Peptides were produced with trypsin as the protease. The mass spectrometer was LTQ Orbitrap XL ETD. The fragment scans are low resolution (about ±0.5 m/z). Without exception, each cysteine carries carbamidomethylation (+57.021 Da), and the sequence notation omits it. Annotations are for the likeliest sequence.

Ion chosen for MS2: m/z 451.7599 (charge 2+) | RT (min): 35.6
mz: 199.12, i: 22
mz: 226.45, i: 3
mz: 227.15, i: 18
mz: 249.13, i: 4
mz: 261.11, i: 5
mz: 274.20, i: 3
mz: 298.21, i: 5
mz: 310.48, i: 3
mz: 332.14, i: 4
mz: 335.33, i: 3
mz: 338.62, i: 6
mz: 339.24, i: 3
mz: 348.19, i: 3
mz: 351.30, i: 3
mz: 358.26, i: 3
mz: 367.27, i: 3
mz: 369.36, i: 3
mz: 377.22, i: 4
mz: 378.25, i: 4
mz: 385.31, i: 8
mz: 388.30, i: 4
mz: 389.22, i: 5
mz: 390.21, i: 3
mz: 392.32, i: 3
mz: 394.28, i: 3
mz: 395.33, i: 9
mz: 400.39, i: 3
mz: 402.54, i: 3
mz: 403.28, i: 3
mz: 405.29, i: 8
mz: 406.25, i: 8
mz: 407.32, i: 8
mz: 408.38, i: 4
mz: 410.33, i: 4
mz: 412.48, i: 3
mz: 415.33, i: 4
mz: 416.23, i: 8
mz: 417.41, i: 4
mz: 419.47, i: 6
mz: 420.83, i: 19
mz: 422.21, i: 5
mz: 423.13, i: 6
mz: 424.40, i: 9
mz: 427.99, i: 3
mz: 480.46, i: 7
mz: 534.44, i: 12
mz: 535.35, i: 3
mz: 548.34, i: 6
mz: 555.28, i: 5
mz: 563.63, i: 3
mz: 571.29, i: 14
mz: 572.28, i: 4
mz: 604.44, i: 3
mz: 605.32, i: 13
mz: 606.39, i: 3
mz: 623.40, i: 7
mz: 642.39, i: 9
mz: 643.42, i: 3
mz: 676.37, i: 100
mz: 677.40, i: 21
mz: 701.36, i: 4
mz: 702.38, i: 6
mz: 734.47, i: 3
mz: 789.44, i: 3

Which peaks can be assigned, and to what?
534.44 = y4 | 605.32 = y5 +A | 676.37 = y6 +A | 789.44 = y7 +L | 395.33 = y7++ | 227.15 = b2 +LL | 298.21 = b3 +A | 369.36 = b4 +A | 351.30 = b4-H2O | 199.12 = a2 | 535.35 = y4 iso1 | 606.39 = y5 iso1 | 677.40 = y6 iso1

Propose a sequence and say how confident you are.
LLAACNIK [98%]